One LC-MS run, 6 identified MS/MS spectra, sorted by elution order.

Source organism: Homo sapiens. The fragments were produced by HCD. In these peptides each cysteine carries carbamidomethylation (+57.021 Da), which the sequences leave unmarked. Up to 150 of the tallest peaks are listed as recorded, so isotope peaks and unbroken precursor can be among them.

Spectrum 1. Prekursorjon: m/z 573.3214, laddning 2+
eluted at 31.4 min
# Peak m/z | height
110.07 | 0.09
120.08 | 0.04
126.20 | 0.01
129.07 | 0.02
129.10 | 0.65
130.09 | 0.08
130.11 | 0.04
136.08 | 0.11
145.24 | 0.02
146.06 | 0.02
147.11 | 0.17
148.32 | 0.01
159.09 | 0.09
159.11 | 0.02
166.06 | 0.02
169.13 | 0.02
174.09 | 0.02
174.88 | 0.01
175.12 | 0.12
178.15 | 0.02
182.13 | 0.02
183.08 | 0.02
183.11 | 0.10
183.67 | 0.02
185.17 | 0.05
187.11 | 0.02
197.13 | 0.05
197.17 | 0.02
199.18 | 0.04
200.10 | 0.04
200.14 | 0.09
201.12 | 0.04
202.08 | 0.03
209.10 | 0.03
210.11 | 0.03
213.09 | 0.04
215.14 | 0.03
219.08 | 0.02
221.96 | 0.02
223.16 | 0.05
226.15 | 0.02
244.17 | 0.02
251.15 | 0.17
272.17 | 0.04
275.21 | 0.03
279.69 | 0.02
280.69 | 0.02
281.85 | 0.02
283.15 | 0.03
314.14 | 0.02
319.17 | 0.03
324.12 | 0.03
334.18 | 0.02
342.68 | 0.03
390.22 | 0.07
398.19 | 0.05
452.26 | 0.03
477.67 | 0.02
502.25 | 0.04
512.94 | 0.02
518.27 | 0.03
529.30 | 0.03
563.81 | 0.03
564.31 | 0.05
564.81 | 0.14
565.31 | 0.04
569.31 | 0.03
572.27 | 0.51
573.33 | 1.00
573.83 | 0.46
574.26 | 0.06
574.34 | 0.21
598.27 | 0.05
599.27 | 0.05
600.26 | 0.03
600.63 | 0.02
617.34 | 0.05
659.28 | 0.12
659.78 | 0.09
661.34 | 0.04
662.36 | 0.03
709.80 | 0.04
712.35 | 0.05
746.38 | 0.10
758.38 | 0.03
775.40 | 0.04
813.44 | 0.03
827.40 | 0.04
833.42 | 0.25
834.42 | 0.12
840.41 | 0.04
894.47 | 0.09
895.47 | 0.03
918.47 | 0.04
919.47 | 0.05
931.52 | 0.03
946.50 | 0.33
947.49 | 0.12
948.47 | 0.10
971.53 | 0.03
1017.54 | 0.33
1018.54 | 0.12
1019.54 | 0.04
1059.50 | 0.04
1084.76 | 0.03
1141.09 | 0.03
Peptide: KALSEVQGWK, probability 99%
Backbone bonds with an ion: 9 of 9; Species: Homo sapiens
Peaks accounted for: 147.11 y1, 390.22 y3, 518.27 y4, 617.34 y5, 746.38 y6, 833.42 y7, 946.50 y8, 1017.54 y9, 200.14 b2, 529.30 b5, 813.44 b8, 129.10 y1-H2O, 130.09 y1-NH3, 182.13 b2-H2O, 183.11 b2-NH3, 564.31 precursor-H2O++, 564.81 precursor-NH3++, 159.09 imm W, 130.11 y1-H2O 13C, 565.31 precursor-NH3++ 13C, 834.42 y7 13C, 947.49 y8 13C, 1018.54 y9 13C, 1019.54 y9 13C2

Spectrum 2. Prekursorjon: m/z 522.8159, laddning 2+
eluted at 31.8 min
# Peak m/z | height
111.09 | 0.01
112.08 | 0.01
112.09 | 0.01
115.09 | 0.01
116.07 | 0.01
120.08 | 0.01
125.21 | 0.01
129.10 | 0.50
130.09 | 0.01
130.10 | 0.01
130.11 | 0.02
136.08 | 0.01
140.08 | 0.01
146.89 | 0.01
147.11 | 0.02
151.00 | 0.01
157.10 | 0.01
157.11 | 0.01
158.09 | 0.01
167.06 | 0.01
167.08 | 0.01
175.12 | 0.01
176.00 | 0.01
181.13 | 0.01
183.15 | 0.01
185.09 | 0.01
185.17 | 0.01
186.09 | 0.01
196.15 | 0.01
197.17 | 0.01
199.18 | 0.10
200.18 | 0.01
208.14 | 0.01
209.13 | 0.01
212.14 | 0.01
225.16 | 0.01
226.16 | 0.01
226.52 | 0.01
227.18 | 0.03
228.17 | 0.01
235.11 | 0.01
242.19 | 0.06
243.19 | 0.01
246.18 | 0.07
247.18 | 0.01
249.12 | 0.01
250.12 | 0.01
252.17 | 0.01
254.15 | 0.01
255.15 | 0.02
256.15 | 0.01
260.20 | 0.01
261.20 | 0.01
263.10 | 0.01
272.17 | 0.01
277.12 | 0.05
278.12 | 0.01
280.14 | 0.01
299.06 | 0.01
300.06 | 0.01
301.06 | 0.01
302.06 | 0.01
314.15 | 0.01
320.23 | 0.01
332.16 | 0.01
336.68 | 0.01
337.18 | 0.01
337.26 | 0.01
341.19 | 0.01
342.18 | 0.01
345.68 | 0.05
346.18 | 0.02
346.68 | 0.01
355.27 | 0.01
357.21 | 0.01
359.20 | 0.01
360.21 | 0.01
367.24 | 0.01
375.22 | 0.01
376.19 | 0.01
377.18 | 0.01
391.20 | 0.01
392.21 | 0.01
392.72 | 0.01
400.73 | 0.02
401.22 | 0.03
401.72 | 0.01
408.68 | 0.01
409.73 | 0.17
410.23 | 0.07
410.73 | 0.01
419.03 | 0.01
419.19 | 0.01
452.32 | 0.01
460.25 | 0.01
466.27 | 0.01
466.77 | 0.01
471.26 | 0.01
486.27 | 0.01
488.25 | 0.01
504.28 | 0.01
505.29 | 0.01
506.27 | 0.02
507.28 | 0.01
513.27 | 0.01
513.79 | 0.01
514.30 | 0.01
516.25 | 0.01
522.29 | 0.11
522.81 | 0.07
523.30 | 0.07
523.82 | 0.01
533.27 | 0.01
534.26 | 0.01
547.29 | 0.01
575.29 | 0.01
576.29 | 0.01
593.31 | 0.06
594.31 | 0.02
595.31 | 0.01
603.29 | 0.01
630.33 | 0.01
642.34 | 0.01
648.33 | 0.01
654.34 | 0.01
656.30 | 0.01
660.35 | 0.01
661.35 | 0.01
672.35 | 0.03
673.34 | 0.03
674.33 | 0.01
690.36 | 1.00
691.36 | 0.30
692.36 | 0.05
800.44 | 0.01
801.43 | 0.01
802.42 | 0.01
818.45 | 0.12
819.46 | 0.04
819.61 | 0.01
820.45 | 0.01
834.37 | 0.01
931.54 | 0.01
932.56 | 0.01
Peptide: LLKPSFSPR, probability 99%
Backbone bonds with an ion: 8 of 8; Species: Homo sapiens
Peaks accounted for: 175.12 y1, 272.17 y2, 359.20 y3, 506.27 y4, 593.31 y5, 690.36 y6, 345.68 y6++, 818.45 y7, 409.73 y7++, 931.54 y8, 466.27 y8++, 227.18 b2, 355.27 b3, 452.32 b4, 157.11 y1-H2O, 158.09 y1-NH3, 255.15 y2-NH3, 341.19 y3-H2O, 342.18 y3-NH3, 575.29 y5-H2O, 672.35 y6-H2O, 673.34 y6-NH3, 336.68 y6-H2O++, 800.44 y7-H2O, 801.43 y7-NH3, 400.73 y7-H2O++, 401.22 y7-NH3++, 337.26 b3-H2O, 199.18 a2, 514.30 precursor-NH3++, 522.81 precursor++, 157.10 internal PS-CO, 167.08 internal PS-H2O, 185.09 internal PS, 226.16 internal KP, 235.11 internal SF, 242.19 internal LK, 314.15 internal PSF-H2O, 332.16 internal PSF, 419.19 internal PSFS, 460.25 internal KPSF, 516.25 internal PSFSP, 112.09 imm R-NH3, 120.08 imm F, 200.18 a2 13C, 243.19 internal LK 13C, 256.15 y2-NH3 13C, 337.18 y6-H2O++ 13C, 346.18 y6++ 13C, 346.68 y6++ 13C2, 360.21 y3 13C, 401.72 y7-NH3++ 13C, 410.23 y7++ 13C, 410.73 y7++ 13C2, 466.77 y8++ 13C, 507.28 y4 13C, 594.31 y5 13C, 595.31 y5 13C2, 674.33 y6-NH3 13C, 691.36 y6 13C, 692.36 y6 13C2, 802.42 y7-NH3 13C, 819.46 y7 13C

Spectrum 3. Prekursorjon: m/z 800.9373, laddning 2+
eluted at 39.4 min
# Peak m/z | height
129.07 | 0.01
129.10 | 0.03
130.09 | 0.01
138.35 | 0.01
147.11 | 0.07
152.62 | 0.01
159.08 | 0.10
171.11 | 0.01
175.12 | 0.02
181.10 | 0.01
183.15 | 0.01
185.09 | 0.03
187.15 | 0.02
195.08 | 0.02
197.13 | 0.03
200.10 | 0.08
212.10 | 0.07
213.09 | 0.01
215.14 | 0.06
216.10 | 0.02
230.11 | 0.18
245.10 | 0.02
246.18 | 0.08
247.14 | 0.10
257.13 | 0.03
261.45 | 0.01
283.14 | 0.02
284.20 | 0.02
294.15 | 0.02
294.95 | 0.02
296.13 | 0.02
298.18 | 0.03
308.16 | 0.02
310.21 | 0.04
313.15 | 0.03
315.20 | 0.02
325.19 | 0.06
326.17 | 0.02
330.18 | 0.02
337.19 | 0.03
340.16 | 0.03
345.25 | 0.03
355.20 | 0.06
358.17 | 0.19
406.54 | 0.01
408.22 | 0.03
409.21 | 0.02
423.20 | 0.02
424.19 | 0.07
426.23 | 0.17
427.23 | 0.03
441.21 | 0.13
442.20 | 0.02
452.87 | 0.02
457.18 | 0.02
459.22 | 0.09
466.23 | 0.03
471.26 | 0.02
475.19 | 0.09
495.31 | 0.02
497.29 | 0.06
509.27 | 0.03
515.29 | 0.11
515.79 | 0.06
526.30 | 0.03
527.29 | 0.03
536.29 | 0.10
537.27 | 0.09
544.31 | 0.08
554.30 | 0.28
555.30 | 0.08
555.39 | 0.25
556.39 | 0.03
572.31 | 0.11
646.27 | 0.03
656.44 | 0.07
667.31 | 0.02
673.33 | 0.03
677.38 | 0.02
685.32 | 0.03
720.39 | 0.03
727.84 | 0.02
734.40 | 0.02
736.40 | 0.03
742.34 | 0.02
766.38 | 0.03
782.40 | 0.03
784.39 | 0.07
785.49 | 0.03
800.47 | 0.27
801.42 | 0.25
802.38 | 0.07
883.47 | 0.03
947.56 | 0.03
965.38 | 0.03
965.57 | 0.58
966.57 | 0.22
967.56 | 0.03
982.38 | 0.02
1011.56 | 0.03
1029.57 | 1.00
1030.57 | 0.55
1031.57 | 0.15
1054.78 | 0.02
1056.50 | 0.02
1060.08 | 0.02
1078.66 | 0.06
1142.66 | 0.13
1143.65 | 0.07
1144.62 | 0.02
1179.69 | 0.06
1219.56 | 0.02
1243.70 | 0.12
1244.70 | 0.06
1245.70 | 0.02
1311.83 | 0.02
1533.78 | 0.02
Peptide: TGAQTLPM[+15.9949]ETPLVVK, probability 99%
Backbone bonds with an ion: 10 of 14; Species: Homo sapiens
Peaks accounted for: 147.11 y1, 246.18 y2, 345.25 y3, 555.39 y5, 656.44 y6, 1029.57 y9, 515.29 y9++, 1142.66 y10, 1243.70 y11, 159.08 b2, 230.11 b3, 358.17 b4, 459.22 b5, 572.31 b6, 129.10 y1-H2O, 130.09 y1-NH3, 965.57 y9-CH4SO, 1011.56 y9-H2O, 1078.66 y10-CH4SO, 677.38 y12-H2O++, 212.10 b3-H2O, 340.16 b4-H2O, 441.21 b5-H2O, 554.30 b6-H2O, 330.18 a4, 544.31 a6, 129.07 internal GA, 187.15 internal TL-CO, 197.13 internal TL-H2O, 200.10 internal AQ, 215.14 internal TL, 245.10 internal PM[+15.9949], 257.13 internal GAQ, 310.21 internal PLV, 475.19 internal PM[+15.9949]ET, 685.32 internal PM[+15.9949]ETPL, 515.79 y9++ 13C, 555.30 b6-H2O 13C, 556.39 y5 13C, 966.57 y9-CH4SO 13C, 1030.57 y9 13C, 1031.57 y9 13C2, 1143.65 y10 13C, 1244.70 y11 13C, 1245.70 y11 13C2

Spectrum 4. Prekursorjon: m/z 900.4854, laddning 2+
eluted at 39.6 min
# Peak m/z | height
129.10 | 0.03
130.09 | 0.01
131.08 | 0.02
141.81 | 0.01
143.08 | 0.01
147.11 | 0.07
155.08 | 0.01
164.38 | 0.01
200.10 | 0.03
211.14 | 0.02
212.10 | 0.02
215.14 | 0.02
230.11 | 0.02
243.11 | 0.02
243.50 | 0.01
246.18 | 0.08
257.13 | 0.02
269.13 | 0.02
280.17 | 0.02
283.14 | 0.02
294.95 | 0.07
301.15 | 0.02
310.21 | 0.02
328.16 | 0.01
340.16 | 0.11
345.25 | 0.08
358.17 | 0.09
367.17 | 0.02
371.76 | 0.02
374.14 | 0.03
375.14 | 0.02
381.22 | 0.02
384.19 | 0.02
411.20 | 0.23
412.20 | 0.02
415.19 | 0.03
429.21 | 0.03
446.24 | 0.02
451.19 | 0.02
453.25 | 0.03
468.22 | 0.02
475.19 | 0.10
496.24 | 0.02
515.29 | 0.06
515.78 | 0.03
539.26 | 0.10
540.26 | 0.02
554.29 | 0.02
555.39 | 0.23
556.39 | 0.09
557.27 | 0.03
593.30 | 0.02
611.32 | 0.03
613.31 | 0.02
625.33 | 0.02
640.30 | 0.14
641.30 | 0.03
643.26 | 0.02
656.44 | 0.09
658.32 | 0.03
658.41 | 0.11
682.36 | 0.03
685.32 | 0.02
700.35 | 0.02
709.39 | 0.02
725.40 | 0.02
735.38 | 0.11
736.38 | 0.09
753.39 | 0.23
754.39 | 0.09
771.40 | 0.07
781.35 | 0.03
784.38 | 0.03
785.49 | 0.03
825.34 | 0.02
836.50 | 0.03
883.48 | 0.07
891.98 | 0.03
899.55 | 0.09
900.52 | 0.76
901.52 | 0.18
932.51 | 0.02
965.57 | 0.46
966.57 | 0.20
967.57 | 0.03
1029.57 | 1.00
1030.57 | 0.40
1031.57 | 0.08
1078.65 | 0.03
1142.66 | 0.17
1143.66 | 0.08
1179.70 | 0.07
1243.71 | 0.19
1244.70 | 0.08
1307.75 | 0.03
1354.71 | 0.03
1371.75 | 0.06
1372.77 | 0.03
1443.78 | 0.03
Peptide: AAGTGAQTLPM[+15.9949]ETPLVVK, probability 99%
Backbone bonds with an ion: 15 of 17; Species: Homo sapiens
Peaks accounted for: 147.11 y1, 246.18 y2, 345.25 y3, 555.39 y5, 656.44 y6, 785.49 y7, 932.51 y8, 1029.57 y9, 515.29 y9++, 1142.66 y10, 1243.71 y11, 1371.75 y12, 143.08 b2, 200.10 b3, 301.15 b4, 358.17 b5, 429.21 b6, 557.27 b7, 658.32 b8, 771.40 b9, 129.10 y1-H2O, 130.09 y1-NH3, 965.57 y9-CH4SO, 1078.65 y10-CH4SO, 1179.70 y11-CH4SO, 1354.71 y12-NH3, 283.14 b4-H2O, 340.16 b5-H2O, 411.20 b6-H2O, 539.26 b7-H2O, 640.30 b8-H2O, 753.39 b9-H2O, 891.98 precursor-NH3++, 211.14 internal LP, 212.10 internal QT-H2O, 215.14 internal TL, 230.11 internal QT, 257.13 internal GAQ, 310.21 internal PLV, 374.14 internal PM[+15.9949]E, 475.19 internal PM[+15.9949]ET, 685.32 internal PM[+15.9949]ETPL, 412.20 b6-H2O 13C, 515.78 y9++ 13C, 556.39 y5 13C, 641.30 b8-H2O 13C, 754.39 b9-H2O 13C, 966.57 y9-CH4SO 13C, 967.57 y9-CH4SO 13C2, 1030.57 y9 13C, 1031.57 y9 13C2, 1143.66 y10 13C, 1244.70 y11 13C

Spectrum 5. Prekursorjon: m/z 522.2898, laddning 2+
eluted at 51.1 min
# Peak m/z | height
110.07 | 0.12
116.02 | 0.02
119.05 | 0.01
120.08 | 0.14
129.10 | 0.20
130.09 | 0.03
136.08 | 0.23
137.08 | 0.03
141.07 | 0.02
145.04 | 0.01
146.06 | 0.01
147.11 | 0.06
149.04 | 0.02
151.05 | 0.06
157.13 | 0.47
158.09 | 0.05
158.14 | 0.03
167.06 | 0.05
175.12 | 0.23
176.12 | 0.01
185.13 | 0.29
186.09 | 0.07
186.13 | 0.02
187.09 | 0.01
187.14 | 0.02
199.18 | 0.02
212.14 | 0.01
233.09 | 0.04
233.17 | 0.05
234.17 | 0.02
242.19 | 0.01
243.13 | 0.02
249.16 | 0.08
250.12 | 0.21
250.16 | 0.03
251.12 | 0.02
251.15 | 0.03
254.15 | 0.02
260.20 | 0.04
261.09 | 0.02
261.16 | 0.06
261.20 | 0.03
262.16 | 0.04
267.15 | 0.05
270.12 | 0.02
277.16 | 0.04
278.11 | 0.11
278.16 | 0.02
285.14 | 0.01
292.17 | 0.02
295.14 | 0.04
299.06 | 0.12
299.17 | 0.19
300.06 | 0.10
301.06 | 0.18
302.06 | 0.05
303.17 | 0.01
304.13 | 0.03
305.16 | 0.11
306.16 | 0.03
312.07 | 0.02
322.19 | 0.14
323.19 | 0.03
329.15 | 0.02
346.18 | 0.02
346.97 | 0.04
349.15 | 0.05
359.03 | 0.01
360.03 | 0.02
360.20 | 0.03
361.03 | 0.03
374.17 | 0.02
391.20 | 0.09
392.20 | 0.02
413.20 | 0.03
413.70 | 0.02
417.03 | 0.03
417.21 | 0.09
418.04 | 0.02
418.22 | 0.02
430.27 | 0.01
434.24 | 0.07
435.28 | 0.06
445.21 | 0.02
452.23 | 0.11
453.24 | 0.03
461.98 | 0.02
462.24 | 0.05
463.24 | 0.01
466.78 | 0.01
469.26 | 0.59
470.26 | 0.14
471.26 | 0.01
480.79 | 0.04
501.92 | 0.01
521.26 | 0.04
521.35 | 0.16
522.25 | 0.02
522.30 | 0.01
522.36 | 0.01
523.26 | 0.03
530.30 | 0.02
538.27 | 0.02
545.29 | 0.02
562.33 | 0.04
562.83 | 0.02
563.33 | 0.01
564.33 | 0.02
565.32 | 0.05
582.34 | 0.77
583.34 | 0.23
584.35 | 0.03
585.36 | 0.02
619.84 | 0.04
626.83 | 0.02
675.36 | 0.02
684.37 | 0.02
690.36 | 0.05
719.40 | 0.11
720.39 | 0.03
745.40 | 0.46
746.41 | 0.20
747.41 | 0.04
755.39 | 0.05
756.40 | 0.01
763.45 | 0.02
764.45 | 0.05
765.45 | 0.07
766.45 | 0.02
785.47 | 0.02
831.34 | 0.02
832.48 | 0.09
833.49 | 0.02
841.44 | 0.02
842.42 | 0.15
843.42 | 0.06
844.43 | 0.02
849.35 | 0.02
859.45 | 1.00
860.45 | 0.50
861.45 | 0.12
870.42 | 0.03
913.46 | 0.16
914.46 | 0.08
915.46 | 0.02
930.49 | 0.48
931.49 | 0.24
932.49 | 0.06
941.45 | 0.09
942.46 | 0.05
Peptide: LANYIFFR, probability 99%
Backbone bonds with an ion: 7 of 7; Species: Homo sapiens
Peaks accounted for: 175.12 y1, 322.19 y2, 469.26 y3, 582.34 y4, 745.40 y5, 859.45 y6, 930.49 y7, 185.13 b2, 299.17 b3, 462.24 b4, 158.09 y1-NH3, 305.16 y2-NH3, 452.23 y3-NH3, 564.33 y4-H2O, 565.32 y4-NH3, 842.42 y6-NH3, 913.46 y7-NH3, 445.21 b4-NH3, 157.13 a2, 434.24 a4, 186.09 internal AN, 233.17 internal IF-CO, 249.16 internal YI-CO, 250.12 internal NY-CO, 261.16 internal IF, 267.15 internal FF-CO, 277.16 internal YI, 278.11 internal NY, 295.14 internal FF, 349.15 internal ANY, 391.20 internal NYI, 538.27 internal NYIF, 120.08 imm F, 136.08 imm Y, 137.08 imm Y 13C, 158.14 a2 13C, 176.12 y1 13C, 186.13 b2 13C, 234.17 internal IF-CO 13C, 251.12 internal NY-CO 13C, 278.16 internal YI 13C, 306.16 y2-NH3 13C, 323.19 y2 13C, 392.20 internal NYI 13C, 453.24 y3-NH3 13C, 463.24 b4 13C, 470.26 y3 13C, 471.26 y3 13C2, 583.34 y4 13C, 584.35 y4 13C2, 746.41 y5 13C, 747.41 y5 13C2, 843.42 y6-NH3 13C, 844.43 y6-NH3 13C2, 860.45 y6 13C, 861.45 y6 13C2, 914.46 y7-NH3 13C, 915.46 y7-NH3 13C2, 931.49 y7 13C, 932.49 y7 13C2

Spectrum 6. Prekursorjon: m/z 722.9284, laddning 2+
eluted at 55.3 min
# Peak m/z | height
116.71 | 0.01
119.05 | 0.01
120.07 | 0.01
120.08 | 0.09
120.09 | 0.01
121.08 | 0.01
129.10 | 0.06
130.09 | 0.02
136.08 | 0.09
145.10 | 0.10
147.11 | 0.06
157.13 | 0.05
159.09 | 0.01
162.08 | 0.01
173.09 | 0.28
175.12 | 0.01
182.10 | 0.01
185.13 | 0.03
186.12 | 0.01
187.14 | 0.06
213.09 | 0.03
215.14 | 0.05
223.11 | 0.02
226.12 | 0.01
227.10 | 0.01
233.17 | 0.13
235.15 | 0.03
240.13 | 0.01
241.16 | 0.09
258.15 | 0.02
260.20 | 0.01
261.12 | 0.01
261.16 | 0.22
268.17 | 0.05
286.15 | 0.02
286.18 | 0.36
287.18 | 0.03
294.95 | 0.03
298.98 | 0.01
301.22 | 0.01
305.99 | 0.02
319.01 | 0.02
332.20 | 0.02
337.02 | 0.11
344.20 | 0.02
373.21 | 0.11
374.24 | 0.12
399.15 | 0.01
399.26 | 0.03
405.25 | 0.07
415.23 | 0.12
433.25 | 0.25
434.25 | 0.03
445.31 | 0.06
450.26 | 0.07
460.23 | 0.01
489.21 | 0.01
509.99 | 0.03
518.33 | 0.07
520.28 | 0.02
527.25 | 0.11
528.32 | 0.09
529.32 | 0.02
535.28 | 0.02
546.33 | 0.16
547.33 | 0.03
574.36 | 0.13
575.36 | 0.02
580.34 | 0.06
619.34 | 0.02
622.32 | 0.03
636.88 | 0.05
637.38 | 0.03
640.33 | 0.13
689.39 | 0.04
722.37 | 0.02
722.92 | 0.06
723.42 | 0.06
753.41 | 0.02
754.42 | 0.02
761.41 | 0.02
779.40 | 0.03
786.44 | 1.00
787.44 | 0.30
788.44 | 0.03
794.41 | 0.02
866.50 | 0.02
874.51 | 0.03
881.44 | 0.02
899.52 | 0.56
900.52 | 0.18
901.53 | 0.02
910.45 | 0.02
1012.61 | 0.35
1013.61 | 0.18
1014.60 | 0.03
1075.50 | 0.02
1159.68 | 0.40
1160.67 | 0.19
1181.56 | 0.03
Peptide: TAIFILPDEGKLK, probability 99%
Backbone bonds with an ion: 10 of 12; Species: Homo sapiens
Peaks accounted for: 147.11 y1, 260.20 y2, 445.31 y4, 574.36 y5, 689.39 y6, 786.44 y7, 899.52 y8, 450.26 y8++, 1012.61 y9, 1159.68 y10, 580.34 y10++, 636.88 y11++, 173.09 b2, 286.18 b3, 433.25 b4, 546.33 b5, 129.10 y1-H2O, 130.09 y1-NH3, 268.17 b3-H2O, 415.23 b4-H2O, 528.32 b5-H2O, 145.10 a2, 405.25 a4, 518.33 a5, 722.92 precursor++, 157.13 internal AI-CO, 185.13 internal AI, 186.12 internal GK, 213.09 internal PD, 233.17 internal IF-CO, 261.16 internal IF, 332.20 internal AIF, 374.24 internal IFI, 399.15 internal PDEG, 527.25 internal PDEGK, 640.33 internal PDEGKL, 120.08 imm F, 121.08 imm F 13C, 287.18 b3 13C, 434.25 b4 13C, 529.32 b5-H2O 13C, 547.33 b5 13C, 575.36 y5 13C, 637.38 y11++ 13C, 723.42 precursor++ 13C, 787.44 y7 13C, 788.44 y7 13C2, 900.52 y8 13C, 901.53 y8 13C2, 1013.61 y9 13C, 1014.60 y9 13C2, 1160.67 y10 13C